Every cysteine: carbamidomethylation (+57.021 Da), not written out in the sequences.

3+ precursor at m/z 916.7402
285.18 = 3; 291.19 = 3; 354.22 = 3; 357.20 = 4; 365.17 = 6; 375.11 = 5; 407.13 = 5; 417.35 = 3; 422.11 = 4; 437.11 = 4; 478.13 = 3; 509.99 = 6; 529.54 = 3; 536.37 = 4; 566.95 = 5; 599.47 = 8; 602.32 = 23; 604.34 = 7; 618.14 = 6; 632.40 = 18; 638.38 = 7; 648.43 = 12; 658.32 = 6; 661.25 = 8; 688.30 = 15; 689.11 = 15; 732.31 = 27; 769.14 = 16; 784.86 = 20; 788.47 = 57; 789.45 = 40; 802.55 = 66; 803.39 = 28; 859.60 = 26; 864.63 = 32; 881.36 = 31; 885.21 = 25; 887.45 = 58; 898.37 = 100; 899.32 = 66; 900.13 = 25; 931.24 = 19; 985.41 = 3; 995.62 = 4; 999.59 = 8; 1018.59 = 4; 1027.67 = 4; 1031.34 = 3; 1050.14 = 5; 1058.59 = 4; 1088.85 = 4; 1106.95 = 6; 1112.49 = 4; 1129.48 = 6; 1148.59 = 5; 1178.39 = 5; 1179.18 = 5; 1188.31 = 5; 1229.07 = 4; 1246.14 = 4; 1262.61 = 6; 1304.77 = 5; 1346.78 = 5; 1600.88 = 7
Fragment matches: y4-H2O (357.20), y4 (375.11), b3 (407.13), y10++ (509.99), b4 (536.37), y6 (604.34), y7 (732.31), a7 (859.60), b7 (887.45), y18++ (931.24), y19++ or b18-H2O++ (999.59), y10 (1018.59), y20++ (1050.14), y12 (1262.61), b14 (1600.88)
Interpretation: KYDEITHPPSTTDDENGDKNDNGGK selected as M+1
Confidence in the match: 0.98
Mods: none | Molecular formula: C112H171N33O48 | Intensity explained: 20% | From protein: SWI/SNF complex subunit SWI3 (SWI3, P32591)

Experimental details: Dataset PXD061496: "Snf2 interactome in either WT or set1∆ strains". Material from Saccharomyces cerevisiae was analysed. Recorded for this sample: material: Snf2-GFP affinity purification; extract: GFP nanobody pull-down, in-gel trypsin digest. The digesting enzyme was trypsin. The instrument in this experiment was Orbitrap Fusion. MS2 resolution: low (0.5 m/z tolerance).